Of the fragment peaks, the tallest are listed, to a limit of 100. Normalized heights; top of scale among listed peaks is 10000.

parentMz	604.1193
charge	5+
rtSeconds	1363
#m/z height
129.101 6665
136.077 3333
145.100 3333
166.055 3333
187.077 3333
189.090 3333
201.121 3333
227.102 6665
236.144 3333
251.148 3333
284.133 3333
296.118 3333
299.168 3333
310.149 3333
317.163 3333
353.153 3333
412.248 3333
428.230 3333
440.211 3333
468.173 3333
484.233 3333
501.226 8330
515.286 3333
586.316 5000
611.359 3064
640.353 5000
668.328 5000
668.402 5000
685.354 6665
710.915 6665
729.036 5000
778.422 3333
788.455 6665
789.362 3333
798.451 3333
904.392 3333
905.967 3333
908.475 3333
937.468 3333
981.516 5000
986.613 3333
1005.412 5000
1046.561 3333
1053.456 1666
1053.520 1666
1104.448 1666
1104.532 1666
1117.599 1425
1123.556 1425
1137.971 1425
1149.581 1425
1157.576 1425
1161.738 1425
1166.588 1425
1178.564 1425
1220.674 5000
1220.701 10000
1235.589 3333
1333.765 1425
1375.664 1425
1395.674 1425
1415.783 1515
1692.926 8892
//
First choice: ADSLNIAIQDGPESGQSIPHLHTHLIPR
P(correct): 0.90
Close rivals: nothing close
Calculated mass: 3015.5526 Da
Precursor error: +2.5 ppm
Intensity explained: 26%
Bond coverage: 8 of 27
Peak assignments:
| m/z | ion |
|---|---|
| 1220.70 | y10 |
| 1333.77 | y11 |
| 710.92 | y12++ |
| 1692.93 | y15 |
| 640.35 | y17+++ |
| 501.23 | b5 |
| 685.35 | b7 |
| 798.45 | b8 |
| 668.33 | b7-NH3 |
| 908.48 | b9-H2O |
| 1178.56 | b12-NH3 |

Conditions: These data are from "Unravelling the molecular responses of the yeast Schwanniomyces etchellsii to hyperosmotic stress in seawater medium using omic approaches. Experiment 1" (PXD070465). Conditions of this sample: organism: Schwanniomyces etchellsii; strain: CECT 11406; material: yeast cells. Protein digestion was performed with trypsin. The measurements were made on TripleTOF 6600+.